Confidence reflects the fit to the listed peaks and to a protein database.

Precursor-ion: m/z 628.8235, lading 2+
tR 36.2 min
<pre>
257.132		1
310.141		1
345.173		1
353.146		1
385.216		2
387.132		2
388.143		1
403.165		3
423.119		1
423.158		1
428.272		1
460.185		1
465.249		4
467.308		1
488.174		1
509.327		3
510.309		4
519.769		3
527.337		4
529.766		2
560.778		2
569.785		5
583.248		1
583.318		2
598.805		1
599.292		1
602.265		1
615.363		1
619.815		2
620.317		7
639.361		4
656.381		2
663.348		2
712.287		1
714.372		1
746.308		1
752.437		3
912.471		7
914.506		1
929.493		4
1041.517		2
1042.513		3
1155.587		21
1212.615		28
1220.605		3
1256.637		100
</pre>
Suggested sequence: TPEC(cam)LEVRPR
Posterior probability: 0.99
Next best: n/a
Modifications: carbamidomethylation on C4
Formula: C52H89N17O17S
Calculated monoisotopic mass: 1255.6343 Da
Share of listed intensity explained: 72%
Measured neutral mass: 1255.632 Da
Residues whose order the peaks leave open: R8-R10
Fragment annotation: 428.272: y3 | 527.337: y4 | 656.381: y5 | 929.493: y7 | 465.249: y7 2+ | 529.766: y8 2+ | 1155.587: y9 | 488.174: b4 | 509.327: y4-H2O | 510.309: y4-NH3 | 639.361: y5-NH3 | 752.437: y6-NH3 | 912.471: y7-NH3 | 1041.517: y8-NH3 | 569.785: y9-NH3 2+ | 310.141: b3-H2O | 583.248: b5-H2O | 712.287: b6-H2O | 460.185: a4 | 619.815: prec-H2O 2+ | 1256.637: prec | 385.216: internal-EVR | 387.132: internal-PEC(cam)

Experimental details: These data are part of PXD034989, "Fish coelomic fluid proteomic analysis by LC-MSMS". Proteins were cut into peptides with trypsin. The data come from timsTOF Pro.